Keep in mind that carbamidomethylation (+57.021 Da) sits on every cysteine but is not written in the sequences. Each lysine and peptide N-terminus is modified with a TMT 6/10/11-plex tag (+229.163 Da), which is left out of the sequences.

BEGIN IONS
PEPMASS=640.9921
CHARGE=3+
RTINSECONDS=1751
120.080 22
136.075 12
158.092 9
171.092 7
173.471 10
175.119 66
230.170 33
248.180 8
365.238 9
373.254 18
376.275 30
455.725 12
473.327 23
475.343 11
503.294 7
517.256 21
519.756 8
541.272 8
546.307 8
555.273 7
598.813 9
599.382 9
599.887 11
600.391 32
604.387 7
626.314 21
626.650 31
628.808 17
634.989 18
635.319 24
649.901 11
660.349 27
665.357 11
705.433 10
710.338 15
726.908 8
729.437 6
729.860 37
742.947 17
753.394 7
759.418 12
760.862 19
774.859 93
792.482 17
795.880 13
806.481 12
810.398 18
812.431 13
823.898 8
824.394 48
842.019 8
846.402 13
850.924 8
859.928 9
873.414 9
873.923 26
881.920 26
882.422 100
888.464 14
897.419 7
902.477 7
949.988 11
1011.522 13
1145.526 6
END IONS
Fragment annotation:
mz,ion
120.080,imm F
136.075,imm Y
158.092,y1-NH3
175.119,y1
230.170,intact tag
373.254,y3
546.307,b3
634.989,precursor-H2O+++
635.319,precursor-NH3+++
660.349,b4
665.357,y5
759.418,b5
795.880,y13++
812.431,y6
1011.522,y8
1145.526,y9-NH3
Hits:
1. TNTNVEQAFYEVVR + a sodium ion in place of a proton (+21.982 Da) (site open) [probable, 90%]
Organism: Chaetomium thermophilum
Measured neutral mass: 1919.954 Da

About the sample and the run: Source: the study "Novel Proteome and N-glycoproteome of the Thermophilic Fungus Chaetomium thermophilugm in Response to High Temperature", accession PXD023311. Sample: Thermochaetoides thermophila. Conditions of this sample: strain: CGMCC 3.17990; material: mycelium; medium: CCM medium; time: 3 days growth; temperature: 30, 50 and 55 °C mixed in one TMT set; fraction: 1. The digestion used trypsin. Which instrument and fragmentation? Q Exactive Plus and HCD.